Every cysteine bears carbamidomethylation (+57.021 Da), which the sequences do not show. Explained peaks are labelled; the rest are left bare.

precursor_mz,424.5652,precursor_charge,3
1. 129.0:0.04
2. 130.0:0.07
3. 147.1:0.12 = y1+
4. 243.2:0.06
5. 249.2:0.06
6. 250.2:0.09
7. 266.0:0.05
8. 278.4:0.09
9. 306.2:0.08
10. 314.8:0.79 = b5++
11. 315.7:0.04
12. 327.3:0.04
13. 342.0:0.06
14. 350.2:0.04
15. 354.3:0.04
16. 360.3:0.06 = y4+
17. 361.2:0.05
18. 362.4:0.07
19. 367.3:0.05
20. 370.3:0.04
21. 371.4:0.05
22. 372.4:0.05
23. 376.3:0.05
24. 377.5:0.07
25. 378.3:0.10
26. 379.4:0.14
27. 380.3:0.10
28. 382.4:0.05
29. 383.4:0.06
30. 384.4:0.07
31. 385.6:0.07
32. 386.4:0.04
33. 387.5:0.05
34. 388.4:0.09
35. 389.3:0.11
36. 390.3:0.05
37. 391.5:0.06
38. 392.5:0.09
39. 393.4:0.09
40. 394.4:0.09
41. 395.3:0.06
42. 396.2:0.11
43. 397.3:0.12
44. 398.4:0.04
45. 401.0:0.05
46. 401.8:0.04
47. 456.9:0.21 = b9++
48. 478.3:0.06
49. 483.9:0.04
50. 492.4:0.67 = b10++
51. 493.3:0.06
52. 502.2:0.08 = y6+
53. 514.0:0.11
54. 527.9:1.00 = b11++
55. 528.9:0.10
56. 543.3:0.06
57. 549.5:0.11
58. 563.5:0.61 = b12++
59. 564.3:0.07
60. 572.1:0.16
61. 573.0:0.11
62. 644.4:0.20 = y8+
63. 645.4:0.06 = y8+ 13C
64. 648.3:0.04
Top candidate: ARREDAAAAAAAK (99%)
Mass error: -0.3 ppm; Matched intensity: 50%; Cleavages seen: 6 of 12; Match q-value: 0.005; Residues whose order the peaks leave open: A1-D5

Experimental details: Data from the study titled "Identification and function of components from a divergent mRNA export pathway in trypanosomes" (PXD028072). Biological source: Trypanosoma cruzi Dm28c. Sample details: strain: Dm28c; treatment: pull-down bait TcSub2. Peptides were generated by digestion with trypsin. The measurements were made on LTQ Orbitrap XL ETD. Fragment m/z values are accurate only to about 0.5.